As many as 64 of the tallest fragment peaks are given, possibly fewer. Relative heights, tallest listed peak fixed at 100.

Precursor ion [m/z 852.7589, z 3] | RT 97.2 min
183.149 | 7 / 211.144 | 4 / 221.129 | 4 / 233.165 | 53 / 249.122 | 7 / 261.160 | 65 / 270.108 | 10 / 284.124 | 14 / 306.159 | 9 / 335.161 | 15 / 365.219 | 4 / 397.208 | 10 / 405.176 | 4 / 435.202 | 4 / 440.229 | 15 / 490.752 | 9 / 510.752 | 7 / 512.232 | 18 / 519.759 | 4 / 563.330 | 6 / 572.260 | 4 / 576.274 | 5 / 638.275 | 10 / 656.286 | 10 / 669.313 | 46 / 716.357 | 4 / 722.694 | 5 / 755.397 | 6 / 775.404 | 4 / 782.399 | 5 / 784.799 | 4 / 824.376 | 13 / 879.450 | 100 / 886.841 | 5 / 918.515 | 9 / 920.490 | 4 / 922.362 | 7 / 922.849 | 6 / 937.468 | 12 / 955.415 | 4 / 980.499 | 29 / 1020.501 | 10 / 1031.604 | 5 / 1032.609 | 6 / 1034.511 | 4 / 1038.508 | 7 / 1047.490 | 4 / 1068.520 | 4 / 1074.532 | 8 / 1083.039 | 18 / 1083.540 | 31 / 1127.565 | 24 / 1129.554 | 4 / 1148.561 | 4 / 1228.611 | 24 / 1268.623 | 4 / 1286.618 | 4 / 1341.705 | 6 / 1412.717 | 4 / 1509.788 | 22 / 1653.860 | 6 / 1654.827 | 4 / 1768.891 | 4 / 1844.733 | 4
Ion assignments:
y2	306.16
y3	435.20
y4	572.26
y5	669.31
y5++	335.16
y6	782.40
y7	879.45
y7++	440.23
y8	980.50
y8++	490.75
y9	1127.57
y10	1228.61
y11	1341.71
y13	1509.79
y13++	755.40
y19++	1034.51
y20++	1083.04
y21++	1148.56
b2	261.16
b10	1047.49
y20-NH3++	1074.53
a2	233.17
int. PL-CO	183.15
int. PL	211.14
int. TF-CO	221.13
int. TF	249.12
int. PGE	284.12
int. PGEL	397.21
int. PGELD	512.23
y20++ M+1	1083.54
Likeliest peptide: FLMPGELDGSPALTFTPLPHEMR - 99%
Calculated mass: 2555.2553 Da
Precursor mass error: -0.1 ppm
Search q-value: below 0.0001
Taxon: Paracoccus denitrificans
Order not shown by the fragments: F1-L2, G5-S10, P11-A12, M22-R23

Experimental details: The biological source of the sample is Paracoccus denitrificans SD1. Digestion enzyme: trypsin. MS2 spectra: HCD, acquired on Orbitrap Exploris 480.